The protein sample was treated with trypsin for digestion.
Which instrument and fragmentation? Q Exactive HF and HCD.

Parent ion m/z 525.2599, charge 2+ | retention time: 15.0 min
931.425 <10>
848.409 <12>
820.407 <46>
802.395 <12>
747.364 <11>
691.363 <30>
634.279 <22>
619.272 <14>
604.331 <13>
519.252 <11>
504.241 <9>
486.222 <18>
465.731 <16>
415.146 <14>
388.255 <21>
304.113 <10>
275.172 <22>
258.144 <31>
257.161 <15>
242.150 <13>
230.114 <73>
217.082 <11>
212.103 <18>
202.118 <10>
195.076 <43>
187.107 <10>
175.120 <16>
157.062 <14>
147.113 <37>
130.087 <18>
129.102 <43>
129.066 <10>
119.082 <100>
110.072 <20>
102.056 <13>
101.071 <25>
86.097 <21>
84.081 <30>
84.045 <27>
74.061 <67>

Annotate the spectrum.
a1 at 74.061 | imm E-H2O at 84.045 | imm K-NH3 at 84.081 | imm L/I at 86.097 | imm Q at 101.071 | imm E at 102.056 | y1-H2O at 129.102 | y1-NH3 at 130.087 | y1 at 147.113 | a2 at 202.118 | b2-H2O at 212.103 | int(ES) at 217.082 | b2 at 230.114 | int(LQ) at 242.150 | y2-H2O at 257.161 | y2-NH3 at 258.144 | y2 at 275.172 | int(ESS) at 304.113 | y3 at 388.255 | y8-H2O^2 at 465.731 | y5 at 604.331 | y6 at 691.363 | y7-H2O at 802.395 | y7 at 820.407

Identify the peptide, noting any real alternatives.
TQESSELQK
Probability: 99%

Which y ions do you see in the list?
y1, y2, y3, y5, y6 and y7.

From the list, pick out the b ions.
b2.

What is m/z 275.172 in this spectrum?
At m/z 275.172: y2, corresponding to the last 2 residues (QK), charge 1+.